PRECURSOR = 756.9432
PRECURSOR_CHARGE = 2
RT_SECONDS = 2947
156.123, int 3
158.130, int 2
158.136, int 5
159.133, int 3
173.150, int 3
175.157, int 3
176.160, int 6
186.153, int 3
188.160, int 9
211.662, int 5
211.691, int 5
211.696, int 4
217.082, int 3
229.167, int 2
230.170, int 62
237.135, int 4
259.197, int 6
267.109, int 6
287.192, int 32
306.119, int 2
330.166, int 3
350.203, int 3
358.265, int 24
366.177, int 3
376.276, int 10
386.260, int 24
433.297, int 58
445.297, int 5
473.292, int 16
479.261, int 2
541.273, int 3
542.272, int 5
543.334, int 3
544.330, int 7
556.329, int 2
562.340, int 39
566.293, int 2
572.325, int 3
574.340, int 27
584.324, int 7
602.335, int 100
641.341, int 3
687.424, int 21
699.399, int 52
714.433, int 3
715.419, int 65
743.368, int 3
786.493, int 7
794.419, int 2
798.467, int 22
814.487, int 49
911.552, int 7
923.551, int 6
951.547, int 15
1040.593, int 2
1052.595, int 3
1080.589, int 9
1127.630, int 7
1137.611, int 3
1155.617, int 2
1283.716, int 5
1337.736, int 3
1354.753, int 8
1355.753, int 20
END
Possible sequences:
1) [TMT6plex]-GVSEIVHEGK[TMT6plex] (99%)
PTMs: a TMT 6/10/11-plex tag on the N-terminus and a TMT 6/10/11-plex tag on K10
Elemental formula: C61[13C]8H115N15[15N]2O20
Calculated mass: 1511.8713 Da
Precursor mass error: +0.3 ppm
Bonds covered: 9 of 9
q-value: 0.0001
Source protein: Fatty acid-binding protein, liver (Fabp1, P12710)
Location: 37-46
Taxon: Mus musculus
Neutral mass: 1511.872 Da
Residues the ladder does not order: none
Explained peaks:
- int(SE), 217.08
- intact tag, 230.17
- int(VH), 237.14
- a1, 259.20
- int(HE), 267.11
- b1, 287.19
- int(SEI), 330.17
- a2, 358.27
- int(VHE), 366.18
- y1, 376.28
- b2, 386.26
- y2, 433.30
- a3, 445.30
- b3, 473.29
- int(EIVH), 479.26
- y3-H2O, 544.33
- y3, 562.34
- a4, 574.34
- b4-H2O, 584.32
- b4, 602.34
- a5, 687.42
- y4, 699.40
- b5, 715.42
- a6, 786.49
- y5, 798.47
- b6, 814.49
- y6, 911.55
- a7, 923.55
- b7, 951.55
- y7, 1040.59
- a8, 1052.60
- b8, 1080.59
- y8, 1127.63
- b9, 1137.61

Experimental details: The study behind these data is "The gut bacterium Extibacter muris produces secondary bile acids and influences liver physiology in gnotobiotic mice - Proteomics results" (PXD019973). Taxonomy: Mus musculus. Conditions of this sample: material: liver. The peptides result from digestion with trypsin. The measurements were made on Q Exactive HF.